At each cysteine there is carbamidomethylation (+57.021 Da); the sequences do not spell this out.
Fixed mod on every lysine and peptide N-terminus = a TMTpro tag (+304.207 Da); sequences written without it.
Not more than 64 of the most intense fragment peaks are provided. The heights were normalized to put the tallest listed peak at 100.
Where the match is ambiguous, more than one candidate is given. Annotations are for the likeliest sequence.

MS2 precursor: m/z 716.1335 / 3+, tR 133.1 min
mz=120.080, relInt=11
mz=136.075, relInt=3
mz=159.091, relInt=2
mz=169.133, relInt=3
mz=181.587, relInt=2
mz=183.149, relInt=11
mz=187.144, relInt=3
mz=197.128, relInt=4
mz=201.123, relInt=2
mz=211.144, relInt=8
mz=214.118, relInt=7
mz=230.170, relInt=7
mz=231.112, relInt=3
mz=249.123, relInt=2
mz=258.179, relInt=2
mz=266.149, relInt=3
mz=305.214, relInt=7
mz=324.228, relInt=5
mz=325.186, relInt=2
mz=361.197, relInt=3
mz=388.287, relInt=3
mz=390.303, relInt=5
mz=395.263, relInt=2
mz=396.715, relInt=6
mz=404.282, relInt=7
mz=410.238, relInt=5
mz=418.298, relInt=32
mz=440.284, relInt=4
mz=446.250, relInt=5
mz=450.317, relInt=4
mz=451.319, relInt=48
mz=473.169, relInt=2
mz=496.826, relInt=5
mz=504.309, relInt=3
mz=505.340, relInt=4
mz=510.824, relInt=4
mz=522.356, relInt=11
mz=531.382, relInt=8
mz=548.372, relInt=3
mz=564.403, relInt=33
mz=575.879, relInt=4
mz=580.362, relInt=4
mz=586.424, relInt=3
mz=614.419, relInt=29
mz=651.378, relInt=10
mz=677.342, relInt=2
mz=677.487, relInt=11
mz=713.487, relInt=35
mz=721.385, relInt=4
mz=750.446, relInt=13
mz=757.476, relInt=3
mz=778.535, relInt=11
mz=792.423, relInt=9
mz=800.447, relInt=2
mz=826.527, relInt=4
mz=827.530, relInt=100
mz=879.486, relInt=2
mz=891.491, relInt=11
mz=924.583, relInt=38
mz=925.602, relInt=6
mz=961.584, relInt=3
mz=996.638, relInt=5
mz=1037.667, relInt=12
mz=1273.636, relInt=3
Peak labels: 451.319 y1 +K, 564.403 y2 +I, 677.487 y3 +L, 778.535 y4 +T, 925.602 y5 +F, 996.638 y6 +A, 418.298 b1 +I, 614.419 b3 +PV, 713.487 b4 +V, 827.530 b5 +N, 924.583 b6 +P, 1037.667 b7 +L, 390.303 a1, 586.424 a3, 169.133 internal PV-CO, 183.149 internal PL-CO, 197.128 internal PV, 211.144 internal PL, 214.118 internal VN, 231.112 internal FT-H2O, 249.123 internal FT, 324.228 internal PLL, 325.186 internal NPL, 395.263 internal PLLA, 410.238 internal PVVN, 120.080 Imm-F, 305.214 tag ion
Ranked matches:
1) IPVVNPLLAFTLIK, 99%
Mods: only the fixed ones; Chemical formula: C92[13C]14H178N18[15N]4O23; Mass error: +0.0 ppm; Cleavages seen: 12 of 13; Source protein: Prolyl 4-hydroxylase subunit alpha-3 (P4ha3, H7BX23); Protein's organism: Mus musculus; Order taken from the database: P2-V3

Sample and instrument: The material is from Mus musculus. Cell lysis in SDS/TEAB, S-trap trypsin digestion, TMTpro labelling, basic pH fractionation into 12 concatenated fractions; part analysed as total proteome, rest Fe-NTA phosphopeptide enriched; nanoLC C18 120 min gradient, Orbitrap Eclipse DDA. The sample: material: chondrocytes; extract: total protein (unenriched); fraction: 04. Digestion enzyme: trypsin.